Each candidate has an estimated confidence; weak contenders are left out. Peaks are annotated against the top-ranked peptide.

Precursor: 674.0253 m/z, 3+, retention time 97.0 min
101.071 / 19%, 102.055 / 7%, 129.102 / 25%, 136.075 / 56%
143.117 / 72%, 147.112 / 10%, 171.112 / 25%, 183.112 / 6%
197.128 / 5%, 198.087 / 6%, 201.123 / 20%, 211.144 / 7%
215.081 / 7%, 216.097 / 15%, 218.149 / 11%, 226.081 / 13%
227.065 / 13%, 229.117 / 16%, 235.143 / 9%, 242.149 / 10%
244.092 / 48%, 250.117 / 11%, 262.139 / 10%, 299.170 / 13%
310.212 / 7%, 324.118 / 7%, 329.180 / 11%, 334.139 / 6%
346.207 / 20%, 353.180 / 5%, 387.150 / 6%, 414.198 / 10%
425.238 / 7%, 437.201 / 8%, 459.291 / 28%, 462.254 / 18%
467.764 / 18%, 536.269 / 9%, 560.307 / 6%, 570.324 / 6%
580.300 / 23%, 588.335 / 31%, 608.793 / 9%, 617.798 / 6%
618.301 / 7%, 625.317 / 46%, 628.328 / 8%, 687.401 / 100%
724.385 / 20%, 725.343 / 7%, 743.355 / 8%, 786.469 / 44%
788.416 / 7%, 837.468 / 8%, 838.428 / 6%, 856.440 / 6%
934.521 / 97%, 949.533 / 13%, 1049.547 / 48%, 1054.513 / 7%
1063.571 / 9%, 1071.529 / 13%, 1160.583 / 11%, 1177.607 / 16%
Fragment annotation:
mz,ion
147.112,y1 +K
218.149,y2 +A
346.207,y3 +Q
459.291,y4 +I
588.335,y5 +E
687.401,y6 +V
786.469,y7 +V
949.533,y8 +Y
1063.571,y9 +N
229.117,b2 +EV
743.355,b6
856.440,b7 +L
1071.529,b9 +TN
536.269,b9^2+
617.798,b10^2+ +Y
129.102,y1-18
329.180,y3-17
570.324,y5-18
725.343,b6-18
838.428,b7-18
608.793,b10-18^2+
102.055,a1
201.123,a2
387.150,QEE internal
101.071,Imm-Q
136.075,Imm-Y
618.301,b10^2+ isotope
Putative IDs:
  EVKQEELTNYVVEIQAK | 0.99
Mods: none
Explained intensity: 44%
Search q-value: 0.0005
Order not fixed by the main ion series: E1-V2, K3-E6

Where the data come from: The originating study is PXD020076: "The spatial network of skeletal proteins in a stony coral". Organism: Stylophora pistillata. Sample conditions: material: skeleton (cleaned skeletal powder); treatment: BS3 cross-linking; extract: EDTA-soluble skeletal organic matrix. Proteins were proteolysed with trypsin. The data come from Q Exactive HF.